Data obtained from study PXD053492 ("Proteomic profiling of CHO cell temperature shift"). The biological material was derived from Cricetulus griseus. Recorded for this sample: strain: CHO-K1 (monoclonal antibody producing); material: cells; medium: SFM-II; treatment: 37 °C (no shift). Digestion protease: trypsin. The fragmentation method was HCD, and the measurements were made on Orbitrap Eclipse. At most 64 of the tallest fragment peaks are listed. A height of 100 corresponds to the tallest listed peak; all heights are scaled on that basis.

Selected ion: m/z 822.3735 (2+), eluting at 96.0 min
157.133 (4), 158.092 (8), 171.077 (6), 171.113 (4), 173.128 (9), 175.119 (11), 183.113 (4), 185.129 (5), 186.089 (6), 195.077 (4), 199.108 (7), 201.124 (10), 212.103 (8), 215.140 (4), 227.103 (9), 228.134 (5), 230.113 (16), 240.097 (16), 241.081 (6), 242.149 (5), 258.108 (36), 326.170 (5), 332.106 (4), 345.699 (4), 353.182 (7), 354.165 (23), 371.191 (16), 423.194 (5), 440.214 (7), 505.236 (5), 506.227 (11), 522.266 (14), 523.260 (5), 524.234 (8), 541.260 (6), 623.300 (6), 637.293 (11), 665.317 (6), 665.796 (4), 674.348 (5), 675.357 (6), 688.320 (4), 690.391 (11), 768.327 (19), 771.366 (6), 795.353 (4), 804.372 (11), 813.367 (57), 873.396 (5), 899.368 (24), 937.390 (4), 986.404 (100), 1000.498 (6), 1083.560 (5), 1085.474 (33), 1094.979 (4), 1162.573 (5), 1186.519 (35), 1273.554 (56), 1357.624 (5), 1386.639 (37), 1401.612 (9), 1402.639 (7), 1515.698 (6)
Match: QELSTVSMMDEFAR
P(correct): 0.99
Lower-ranked matches: none in contention
PTMs: none | Formula: C68H110N18O25S2 | Theoretical neutral mass: 1642.7331 Da | Precursor mass error: -0.4 ppm | Explained intensity: 71% | Measured neutral mass: 1642.732 Da
Peak assignments:
mz,ion
158.092,y(1)-NH3
173.128,internal-LS-CO
175.119,y(1)
183.113,internal-LS-H2O
201.124,internal-LS
230.113,a(2)
240.097,b(2)-H2O
241.081,b(2)-NH3
258.108,b(2)
353.182,b(3)-H2O
354.165,b(3)-NH3
371.191,b(3)
440.214,b(4)-H2O
505.236,y(4)-NH3
522.266,y(4)
541.260,b(5)-H2O
637.293,y(5)
768.327,y(6)
813.367,prec-H2O++
899.368,y(7)
986.404,y(8)
1085.474,y(9)
1186.519,y(10)
1273.554,y(11)
1386.639,y(12)